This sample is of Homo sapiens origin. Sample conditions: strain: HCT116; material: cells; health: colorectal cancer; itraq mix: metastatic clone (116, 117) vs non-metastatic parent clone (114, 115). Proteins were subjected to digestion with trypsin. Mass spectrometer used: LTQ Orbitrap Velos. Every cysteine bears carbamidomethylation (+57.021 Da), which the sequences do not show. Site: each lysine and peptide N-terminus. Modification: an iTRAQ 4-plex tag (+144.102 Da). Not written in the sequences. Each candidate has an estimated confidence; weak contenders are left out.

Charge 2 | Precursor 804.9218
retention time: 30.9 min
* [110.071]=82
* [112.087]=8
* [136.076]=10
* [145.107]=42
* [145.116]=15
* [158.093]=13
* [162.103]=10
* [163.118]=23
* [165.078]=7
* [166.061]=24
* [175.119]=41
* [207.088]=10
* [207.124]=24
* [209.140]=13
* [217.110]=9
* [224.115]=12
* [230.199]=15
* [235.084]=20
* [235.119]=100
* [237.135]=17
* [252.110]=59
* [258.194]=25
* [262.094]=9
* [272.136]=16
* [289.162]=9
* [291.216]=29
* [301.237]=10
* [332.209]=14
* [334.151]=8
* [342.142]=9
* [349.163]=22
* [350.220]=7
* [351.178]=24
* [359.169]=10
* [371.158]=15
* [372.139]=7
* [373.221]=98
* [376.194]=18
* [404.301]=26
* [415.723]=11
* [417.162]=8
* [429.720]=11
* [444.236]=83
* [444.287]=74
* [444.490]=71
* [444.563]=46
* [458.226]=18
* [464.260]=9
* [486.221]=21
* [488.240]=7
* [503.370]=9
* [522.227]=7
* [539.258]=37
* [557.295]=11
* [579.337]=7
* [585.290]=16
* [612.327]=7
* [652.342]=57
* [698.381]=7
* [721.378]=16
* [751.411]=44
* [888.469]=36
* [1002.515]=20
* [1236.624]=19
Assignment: LDPHNHVLYSNR (99%)
Modified residues: only the fixed ones | Formula: C68[13C]3H109N22[15N]O20 | Backbone bonds with an ion: 10 of 11 | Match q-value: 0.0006 | Taxon: Homo sapiens | Order not shown by the fragments: P3-H4
Labelled peaks:
373.221	b2
110.071	imm. H
652.342	y5
751.411	y6
175.119	y1
539.258	y4
888.469	y7
258.194	b1
351.178	internal NHV
349.163	internal PHN
486.221	internal PHNH
1002.515	y8
1236.624	y10
376.194	y3
272.136	y2-NH3
721.378	b5
585.290	internal PHNHV
230.199	a1
158.093	y1-NH3
429.720	b6^2
359.169	y3-NH3
136.076	imm. Y
464.260	internal NHVL
289.162	y2
112.087	imm. R-NH3
522.227	y4-NH3
350.220	internal HVL
488.240	internal HNHV